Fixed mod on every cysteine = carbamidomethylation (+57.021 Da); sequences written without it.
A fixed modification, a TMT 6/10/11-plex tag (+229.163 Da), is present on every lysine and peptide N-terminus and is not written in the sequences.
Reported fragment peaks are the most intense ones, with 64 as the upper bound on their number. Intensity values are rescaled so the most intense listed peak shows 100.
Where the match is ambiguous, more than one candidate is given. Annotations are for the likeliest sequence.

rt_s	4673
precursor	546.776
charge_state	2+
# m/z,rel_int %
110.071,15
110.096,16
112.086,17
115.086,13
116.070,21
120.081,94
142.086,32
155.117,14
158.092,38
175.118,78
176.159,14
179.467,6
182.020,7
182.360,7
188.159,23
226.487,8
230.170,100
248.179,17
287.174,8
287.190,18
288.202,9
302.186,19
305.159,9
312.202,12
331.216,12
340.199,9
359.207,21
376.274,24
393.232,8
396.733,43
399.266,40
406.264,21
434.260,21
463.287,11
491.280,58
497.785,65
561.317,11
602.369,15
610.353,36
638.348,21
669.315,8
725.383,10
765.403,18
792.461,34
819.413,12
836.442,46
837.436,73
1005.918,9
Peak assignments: y1 +R (175.118), y2 +L (288.202), b1 +G (287.190), b2 +F (434.260), b3 +G (491.280), b4 +F (638.348), y1-NH3 (158.092), y5-H3PO4 (561.317), a2 (406.264), a3 (463.287), a4 (610.353), parent-H3PO4++ (497.785), Imm-R-NH3 (112.086), Imm-F (120.081), whole tag (230.170)
Peptide matches:
  GFGFS[Phospho]LR (confidence 90%)
  GFGFS[Phospho]IR (confidence 10%)
Mass alone cannot separate the I and L versions.
PTMs: phosphorylation on S5
Chemical formula: C45[13C]4H75N11[15N]O14P
Monoisotopic mass: 1091.5368 Da
Cleavages seen: 6 of 6

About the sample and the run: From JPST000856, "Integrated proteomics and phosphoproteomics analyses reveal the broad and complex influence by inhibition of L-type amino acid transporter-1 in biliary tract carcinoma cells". The sample material stems from Homo sapiens. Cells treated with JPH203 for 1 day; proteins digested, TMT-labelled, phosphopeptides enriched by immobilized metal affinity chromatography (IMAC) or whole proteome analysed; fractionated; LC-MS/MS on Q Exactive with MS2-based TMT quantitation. Recorded for this sample: strain: KKU-213; material: biliary tract cancer cells; extract: IMAC phosphopeptide enrichment. Proteins were proteolysed with trypsin. The data come from Q Exactive.